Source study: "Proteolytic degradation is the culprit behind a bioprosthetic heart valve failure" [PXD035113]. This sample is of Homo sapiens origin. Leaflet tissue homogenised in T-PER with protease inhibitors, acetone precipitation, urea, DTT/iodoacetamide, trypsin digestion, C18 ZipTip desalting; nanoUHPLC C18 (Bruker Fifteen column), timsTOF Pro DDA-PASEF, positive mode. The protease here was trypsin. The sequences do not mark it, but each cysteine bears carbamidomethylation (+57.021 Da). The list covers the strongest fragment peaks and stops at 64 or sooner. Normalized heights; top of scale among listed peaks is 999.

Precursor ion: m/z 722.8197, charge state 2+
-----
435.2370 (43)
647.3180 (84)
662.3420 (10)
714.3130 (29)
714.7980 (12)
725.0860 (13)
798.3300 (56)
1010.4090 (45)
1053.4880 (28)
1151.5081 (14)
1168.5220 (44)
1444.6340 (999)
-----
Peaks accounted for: 435.2370 (y3 +YPR), 647.3180 (y5 +PD), 1053.4880 (y9), 1168.5220 (y10 +D), 798.3300 (b7), 1010.4090 (b9 +PD), 1151.5081 (y10-NH3), 714.3130 (precursor-NH3 2+), 1444.6340 (precursor)
Proposed peptides:
* FEDGVLDPDYPR, carrying a sodium ion in place of a proton (+21.982 Da) at an undetermined site | 0.40
* other | 0.60
Precursor neutral mass: 1443.625 Da